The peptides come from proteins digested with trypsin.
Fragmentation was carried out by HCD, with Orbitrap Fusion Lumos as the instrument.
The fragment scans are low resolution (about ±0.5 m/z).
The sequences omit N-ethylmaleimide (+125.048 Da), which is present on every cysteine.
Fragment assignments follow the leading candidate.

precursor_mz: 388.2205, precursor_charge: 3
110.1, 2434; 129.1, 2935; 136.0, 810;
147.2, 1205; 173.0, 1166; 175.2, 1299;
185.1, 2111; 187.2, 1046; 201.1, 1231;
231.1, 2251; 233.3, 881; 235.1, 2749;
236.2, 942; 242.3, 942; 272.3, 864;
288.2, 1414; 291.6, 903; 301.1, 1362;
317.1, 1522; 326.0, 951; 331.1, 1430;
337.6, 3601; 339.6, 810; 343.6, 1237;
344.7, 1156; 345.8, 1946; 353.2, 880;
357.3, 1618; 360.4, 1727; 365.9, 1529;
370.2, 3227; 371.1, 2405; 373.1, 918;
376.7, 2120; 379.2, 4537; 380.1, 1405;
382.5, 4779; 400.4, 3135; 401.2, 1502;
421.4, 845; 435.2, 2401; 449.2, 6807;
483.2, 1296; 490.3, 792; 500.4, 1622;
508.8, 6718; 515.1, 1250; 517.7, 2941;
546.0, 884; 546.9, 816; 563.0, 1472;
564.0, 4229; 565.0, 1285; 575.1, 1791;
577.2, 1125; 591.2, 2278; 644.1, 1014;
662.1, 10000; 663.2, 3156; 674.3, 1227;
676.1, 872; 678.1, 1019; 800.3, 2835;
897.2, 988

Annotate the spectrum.
288.2 → y2
435.2 → y3
564.0 → y4
800.3 → y6
400.4 → y6(2+)
897.2 → y7
449.2 → y7(2+)
517.7 → y8(2+)
508.8 → y8-18(2+)
382.5 → precursor-18(3+)
110.1 → immonium H
565.0 → y4 13C

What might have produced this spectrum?
KHPHVEFLR
Confidence: confident, 99%

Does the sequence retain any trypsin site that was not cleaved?
The chain stayed uncut after K1, which makes 1.

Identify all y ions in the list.
y2, y3, y4, y6, y7 and y8.

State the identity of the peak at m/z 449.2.
Identity of m/z 449.2: y7(2+) - the last 7 residues (PHVEFLR), charge 2+.